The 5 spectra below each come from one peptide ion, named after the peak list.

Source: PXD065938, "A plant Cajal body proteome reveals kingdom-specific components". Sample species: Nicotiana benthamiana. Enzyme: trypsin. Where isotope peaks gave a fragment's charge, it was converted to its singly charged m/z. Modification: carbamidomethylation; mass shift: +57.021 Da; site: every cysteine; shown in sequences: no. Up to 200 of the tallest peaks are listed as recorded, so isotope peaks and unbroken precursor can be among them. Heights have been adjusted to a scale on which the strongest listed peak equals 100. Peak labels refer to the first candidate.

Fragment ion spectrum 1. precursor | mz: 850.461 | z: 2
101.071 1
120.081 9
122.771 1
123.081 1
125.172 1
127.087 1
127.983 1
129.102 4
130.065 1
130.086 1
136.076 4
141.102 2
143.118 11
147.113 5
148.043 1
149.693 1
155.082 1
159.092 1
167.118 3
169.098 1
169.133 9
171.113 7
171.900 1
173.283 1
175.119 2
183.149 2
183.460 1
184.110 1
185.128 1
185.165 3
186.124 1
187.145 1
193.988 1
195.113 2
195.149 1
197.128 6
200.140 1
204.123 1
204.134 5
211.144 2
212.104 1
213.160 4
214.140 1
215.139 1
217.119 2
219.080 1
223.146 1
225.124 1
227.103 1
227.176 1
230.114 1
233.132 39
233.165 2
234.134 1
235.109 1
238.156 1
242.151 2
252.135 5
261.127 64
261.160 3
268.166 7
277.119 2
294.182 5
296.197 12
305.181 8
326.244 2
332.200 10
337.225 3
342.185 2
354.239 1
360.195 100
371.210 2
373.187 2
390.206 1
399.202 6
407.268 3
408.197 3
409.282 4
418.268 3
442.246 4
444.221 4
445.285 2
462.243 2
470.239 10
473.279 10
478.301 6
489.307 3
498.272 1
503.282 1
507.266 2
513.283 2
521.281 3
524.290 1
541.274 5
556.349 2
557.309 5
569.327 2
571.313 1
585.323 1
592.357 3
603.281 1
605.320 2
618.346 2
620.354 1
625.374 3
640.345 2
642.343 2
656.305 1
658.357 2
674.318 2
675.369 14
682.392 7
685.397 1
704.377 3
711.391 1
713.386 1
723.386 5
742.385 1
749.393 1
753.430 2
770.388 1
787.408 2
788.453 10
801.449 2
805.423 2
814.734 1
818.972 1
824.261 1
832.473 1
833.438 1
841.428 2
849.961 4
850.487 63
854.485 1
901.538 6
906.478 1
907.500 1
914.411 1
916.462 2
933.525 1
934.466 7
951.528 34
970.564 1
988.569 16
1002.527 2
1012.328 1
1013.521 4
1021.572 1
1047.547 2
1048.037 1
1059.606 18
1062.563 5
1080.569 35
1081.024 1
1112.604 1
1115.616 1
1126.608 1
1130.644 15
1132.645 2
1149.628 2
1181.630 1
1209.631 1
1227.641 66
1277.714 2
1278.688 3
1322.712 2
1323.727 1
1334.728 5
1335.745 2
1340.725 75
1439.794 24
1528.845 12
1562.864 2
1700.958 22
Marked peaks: y1 +K 147.113, y2 +F 294.182, y3 +L 407.268, y4 +A 478.301, y5 +F 625.374, y6 +G 682.392, y7 +A 753.430, y9 +TP 951.528, y10 +E 1080.569, y11 +F 1227.641, y12 +L 1340.725, y13 +V 1439.794, b2 +M(ox)L 261.127, b3 +V 360.195, b4 +L 473.279, b6 +FE 749.393, y1-H2O 129.102, y1-NH3 130.086, y9-H2O 933.525, y10-H2O 1062.563, y11-H2O 1209.631, y11-H2O++ 605.320, y12-H2O 1322.712, y13-H2O++ 711.391, b2-CH4SO 197.128, b3-CH4SO 296.197, b3-H2O 342.185, b4-CH4SO 409.282, b5-CH4SO 556.349, a2 233.132, a3 332.200, a4 445.285, internal-PA-CO 141.102, internal-PA 169.098, internal-AL 185.128, internal-LV-CO 185.165, internal-LV 213.160, internal-LF-CO 233.165, internal-LF 261.160, internal-FE 277.119, internal-LVL 326.244, internal-PAGF 373.187, internal-PAGFA 444.221, internal-PAGFAL 557.309, immonium F 120.081, a2 isotope 234.134
Suggested sequence: M(ox)LVLFETPAGFALFK
How sure: secure

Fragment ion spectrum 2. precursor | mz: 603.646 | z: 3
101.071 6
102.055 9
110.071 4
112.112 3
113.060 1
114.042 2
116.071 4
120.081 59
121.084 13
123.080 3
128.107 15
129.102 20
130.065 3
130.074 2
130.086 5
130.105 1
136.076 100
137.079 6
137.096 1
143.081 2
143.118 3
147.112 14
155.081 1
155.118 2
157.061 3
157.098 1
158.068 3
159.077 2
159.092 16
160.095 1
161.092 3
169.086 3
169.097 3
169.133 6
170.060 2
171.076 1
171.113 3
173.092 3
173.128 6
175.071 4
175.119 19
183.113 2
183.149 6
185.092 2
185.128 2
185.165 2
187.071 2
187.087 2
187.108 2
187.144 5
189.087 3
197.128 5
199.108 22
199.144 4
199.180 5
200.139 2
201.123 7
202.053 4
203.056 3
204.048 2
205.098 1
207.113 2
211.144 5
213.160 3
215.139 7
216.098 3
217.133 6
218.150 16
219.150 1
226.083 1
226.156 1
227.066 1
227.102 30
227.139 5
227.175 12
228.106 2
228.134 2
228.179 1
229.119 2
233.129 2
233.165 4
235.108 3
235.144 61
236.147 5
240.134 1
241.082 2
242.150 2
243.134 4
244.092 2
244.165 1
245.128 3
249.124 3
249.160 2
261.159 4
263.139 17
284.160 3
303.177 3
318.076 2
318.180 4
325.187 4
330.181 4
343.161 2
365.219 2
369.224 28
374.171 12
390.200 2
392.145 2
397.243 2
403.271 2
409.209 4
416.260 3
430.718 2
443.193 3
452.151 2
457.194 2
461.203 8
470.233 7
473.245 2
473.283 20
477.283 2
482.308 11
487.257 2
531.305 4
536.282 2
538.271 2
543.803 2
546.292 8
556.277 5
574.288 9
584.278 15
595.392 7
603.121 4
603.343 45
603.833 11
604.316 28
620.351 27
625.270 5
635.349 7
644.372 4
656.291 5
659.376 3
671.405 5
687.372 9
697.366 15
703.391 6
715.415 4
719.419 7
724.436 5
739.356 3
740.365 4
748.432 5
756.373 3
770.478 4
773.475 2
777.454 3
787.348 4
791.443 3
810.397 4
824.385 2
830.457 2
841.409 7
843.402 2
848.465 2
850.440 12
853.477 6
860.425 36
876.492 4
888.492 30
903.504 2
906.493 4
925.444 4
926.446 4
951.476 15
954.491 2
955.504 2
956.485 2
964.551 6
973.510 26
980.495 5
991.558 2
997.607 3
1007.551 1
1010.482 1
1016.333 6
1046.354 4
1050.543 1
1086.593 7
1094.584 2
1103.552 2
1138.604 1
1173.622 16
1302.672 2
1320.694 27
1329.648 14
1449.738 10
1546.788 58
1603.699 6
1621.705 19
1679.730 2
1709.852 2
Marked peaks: y1 +K 147.112, y2 +A 218.150, y4 +HD 470.233, y5 +N 584.278, y6 +L 697.366, y7 +Y 860.425, y7++ 430.718, y8 +L 973.510, y8++ 487.257, y9 +L 1086.593, y9++ 543.803, y10 +S 1173.622, y11 +F 1320.694, y12 +E 1449.738, y13 +P 1546.788, y14 +Y 1709.852, b2 +VY 263.139, y1-H2O 129.102, y1-NH3 130.086, y2-H2O 200.139, y2-NH3 201.123, y7-NH3 843.402, y8-H2O 955.504, y8-NH3 956.485, y11-H2O 1302.672, b2-H2O 245.128, a2 235.144, internal-DA-CO 159.077, internal-DA 187.071, internal-PE-CO 199.108, internal-LL-CO 199.180, internal-FS-CO 207.113, internal-PE 227.102, internal-LL 227.175, internal-LN 228.134, internal-FS 235.108, internal-PEF 374.171, internal-PEFS 461.203, internal-PEFSL 574.288, internal-PEFSLL 687.372, immonium E 102.055, immonium H 110.071, immonium F 120.081, immonium Y 136.076, immonium F isotope 121.084, immonium Y isotope 137.079, y2 isotope 219.150, internal-PE isotope 228.106, internal-LL isotope 228.179, a2 isotope 236.147
Suggested sequence: VYPEFSLLYLNHDAK
How sure: secure

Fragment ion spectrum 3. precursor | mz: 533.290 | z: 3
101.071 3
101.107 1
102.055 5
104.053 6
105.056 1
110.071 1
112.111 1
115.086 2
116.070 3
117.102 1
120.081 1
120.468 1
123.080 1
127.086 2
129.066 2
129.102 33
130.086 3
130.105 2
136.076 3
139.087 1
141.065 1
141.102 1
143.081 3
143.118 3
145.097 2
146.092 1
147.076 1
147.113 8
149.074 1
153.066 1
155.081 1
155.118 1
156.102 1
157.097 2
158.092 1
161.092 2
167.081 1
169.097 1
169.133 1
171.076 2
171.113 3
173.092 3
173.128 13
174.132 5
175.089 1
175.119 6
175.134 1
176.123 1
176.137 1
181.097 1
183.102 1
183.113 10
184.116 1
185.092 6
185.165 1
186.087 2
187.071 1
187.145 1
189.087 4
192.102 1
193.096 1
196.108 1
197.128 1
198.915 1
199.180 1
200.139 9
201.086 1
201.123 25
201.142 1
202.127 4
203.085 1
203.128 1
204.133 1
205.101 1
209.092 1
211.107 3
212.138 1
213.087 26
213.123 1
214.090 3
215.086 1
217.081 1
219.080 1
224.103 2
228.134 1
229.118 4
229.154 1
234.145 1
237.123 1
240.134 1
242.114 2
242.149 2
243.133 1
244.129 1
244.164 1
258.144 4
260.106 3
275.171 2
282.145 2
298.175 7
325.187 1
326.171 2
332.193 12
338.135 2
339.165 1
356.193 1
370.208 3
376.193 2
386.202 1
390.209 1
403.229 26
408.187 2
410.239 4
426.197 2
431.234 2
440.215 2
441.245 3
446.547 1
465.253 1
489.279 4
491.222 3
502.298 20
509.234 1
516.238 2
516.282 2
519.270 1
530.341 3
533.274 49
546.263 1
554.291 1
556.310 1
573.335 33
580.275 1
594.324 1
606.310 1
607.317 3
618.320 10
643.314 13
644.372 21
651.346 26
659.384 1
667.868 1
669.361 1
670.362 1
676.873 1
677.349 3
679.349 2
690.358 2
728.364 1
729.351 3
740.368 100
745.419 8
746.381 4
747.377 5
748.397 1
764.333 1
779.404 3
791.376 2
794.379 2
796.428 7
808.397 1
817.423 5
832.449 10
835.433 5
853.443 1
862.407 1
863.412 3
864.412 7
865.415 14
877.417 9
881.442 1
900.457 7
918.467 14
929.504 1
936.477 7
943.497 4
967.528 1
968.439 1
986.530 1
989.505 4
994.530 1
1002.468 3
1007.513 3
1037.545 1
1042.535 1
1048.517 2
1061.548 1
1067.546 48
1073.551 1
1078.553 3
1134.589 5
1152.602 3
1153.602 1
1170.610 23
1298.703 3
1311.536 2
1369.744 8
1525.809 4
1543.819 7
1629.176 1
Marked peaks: y1 +K 147.113, y2 +Q 275.171, y3 +G 332.193, y4 +A 403.229, y5 +V 502.298, y6 +A 573.335, y7 +A 644.372, y8 +T 745.419, y9 +S 832.449, y10 +P 929.504, y10++ 465.253, y11 +G 986.530, y12 +S 1073.551, y13 +P 1170.610, y14 +K 1298.703, y15 +A 1369.744, b2 +EV 229.118, b7 669.361, b9 +PS 853.443, y1-H2O 129.102, y1-NH3 130.086, y2-NH3 258.144, y4-NH3 386.202, y6-NH3 556.310, y13-H2O 1152.602, b2-H2O 211.107, b3-H2O 282.145, b4-H2O 410.239, b6-H2O 594.324, b7-H2O 651.346, b8-H2O 748.397, b9-H2O 835.433, b10-H2O 936.477, b11-H2O 1007.513, b12-H2O 1078.553, a1 102.055, a2 201.123, internal-PSG-H2O 224.103, internal-VAG 228.134, internal-PSG 242.114, internal-AAV 242.149, internal-TAA 244.129, internal-PSGP 339.165, internal-VAGQ 356.193, internal-KPSG 370.208, internal-PSGPS 426.197, immonium Q 101.071, immonium K 101.107, y1-H2O isotope 130.105, a2 isotope 202.127, a2 2nd isotope 203.128, y13-H2O isotope 1153.602
Suggested sequence: EVAKPSGPSTAAVAGQK
How sure: secure

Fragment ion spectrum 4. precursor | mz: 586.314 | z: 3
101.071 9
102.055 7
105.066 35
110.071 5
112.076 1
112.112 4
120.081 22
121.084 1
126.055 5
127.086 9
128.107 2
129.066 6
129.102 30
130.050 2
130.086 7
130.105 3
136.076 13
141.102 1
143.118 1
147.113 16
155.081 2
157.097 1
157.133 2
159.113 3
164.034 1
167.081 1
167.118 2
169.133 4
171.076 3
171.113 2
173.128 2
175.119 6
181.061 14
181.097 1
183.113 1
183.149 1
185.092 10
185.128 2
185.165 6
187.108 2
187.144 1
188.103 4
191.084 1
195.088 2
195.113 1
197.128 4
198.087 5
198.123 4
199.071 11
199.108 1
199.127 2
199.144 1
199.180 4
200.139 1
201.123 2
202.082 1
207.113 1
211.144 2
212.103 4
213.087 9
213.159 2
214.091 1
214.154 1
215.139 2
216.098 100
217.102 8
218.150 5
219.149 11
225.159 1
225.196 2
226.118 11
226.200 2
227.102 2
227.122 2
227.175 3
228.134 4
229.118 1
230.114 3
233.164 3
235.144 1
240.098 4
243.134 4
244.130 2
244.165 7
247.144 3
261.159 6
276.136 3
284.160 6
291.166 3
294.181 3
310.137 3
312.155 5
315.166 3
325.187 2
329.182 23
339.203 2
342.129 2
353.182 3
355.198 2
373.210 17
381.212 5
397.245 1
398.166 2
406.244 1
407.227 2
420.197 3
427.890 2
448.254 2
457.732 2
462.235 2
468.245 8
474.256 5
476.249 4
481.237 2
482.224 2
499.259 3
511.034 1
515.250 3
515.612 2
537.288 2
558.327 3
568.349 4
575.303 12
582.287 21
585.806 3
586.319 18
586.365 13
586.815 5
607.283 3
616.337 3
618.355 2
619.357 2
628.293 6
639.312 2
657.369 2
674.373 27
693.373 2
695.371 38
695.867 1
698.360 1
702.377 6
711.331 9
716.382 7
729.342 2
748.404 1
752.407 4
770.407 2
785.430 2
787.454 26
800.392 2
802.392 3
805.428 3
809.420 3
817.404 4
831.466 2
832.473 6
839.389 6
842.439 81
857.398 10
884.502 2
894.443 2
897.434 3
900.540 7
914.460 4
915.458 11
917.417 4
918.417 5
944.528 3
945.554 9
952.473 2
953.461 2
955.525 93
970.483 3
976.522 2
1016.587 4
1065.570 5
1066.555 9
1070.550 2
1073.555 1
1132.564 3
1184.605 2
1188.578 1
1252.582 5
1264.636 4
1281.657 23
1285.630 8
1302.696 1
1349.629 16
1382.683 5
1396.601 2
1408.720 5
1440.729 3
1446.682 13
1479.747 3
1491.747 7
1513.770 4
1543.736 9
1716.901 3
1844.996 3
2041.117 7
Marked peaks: y1 +K 147.113, y3 +PE 373.210, y3++ 187.108, y4 +T 474.256, y5 +T 575.303, y6 +V 674.373, y7 +I 787.454, y8 +I 900.540, b5 628.293, b6 +T 729.342, b7 +Q 857.398, b8 +I 970.483, y1-H2O 129.102, y1-NH3 130.086, y3-H2O 355.198, y4-NH3++ 229.118, b2-NH3 240.098, b3-NH3 353.182, b4-H2O 481.237, b4-NH3 482.224, b6-H2O 711.331, b7-H2O 839.389, b8-H2O 952.473, b8-NH3 953.461, a1 101.071, precursor+++ 586.319, immonium E 102.055, y1-H2O isotope 130.105
Suggested sequence: QQIEETQIIVTTPEK
How sure: secure

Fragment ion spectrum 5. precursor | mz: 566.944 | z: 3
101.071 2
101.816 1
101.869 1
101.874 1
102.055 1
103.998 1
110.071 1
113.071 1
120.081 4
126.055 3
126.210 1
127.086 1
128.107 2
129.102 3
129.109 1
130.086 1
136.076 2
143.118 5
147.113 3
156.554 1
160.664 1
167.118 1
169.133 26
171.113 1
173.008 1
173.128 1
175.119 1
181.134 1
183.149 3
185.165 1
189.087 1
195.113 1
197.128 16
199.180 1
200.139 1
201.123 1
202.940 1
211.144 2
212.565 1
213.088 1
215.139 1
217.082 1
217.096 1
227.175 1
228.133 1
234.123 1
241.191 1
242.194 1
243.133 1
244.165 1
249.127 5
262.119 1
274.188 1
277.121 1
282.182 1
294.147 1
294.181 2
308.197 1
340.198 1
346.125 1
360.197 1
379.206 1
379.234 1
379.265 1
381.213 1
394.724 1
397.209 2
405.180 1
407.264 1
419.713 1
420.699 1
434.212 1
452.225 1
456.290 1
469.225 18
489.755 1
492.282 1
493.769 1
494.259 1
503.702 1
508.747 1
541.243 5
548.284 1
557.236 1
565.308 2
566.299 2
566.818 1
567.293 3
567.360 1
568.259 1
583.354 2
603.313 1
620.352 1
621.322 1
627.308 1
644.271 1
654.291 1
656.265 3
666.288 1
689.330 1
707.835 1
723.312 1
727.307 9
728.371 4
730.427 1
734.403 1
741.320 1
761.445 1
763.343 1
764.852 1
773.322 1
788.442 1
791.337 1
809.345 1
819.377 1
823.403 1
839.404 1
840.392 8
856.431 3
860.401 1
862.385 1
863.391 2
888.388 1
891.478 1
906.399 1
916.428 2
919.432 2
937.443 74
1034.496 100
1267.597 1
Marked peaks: y1 +K 147.113, y2 +P 244.165, y5 +PNK 583.354, y6 +F 730.427, y8++ +M(ox)T 489.755, y11 +SSD 1267.597, y12++ +F 707.835, y13++ +N 764.852, b2 +GI 171.113, y1-H2O 129.102, y1-NH3 130.086, a2 143.118, immonium F 120.081
Suggested sequence: GINFSSDM(ox)TFPNKPK
How sure: probable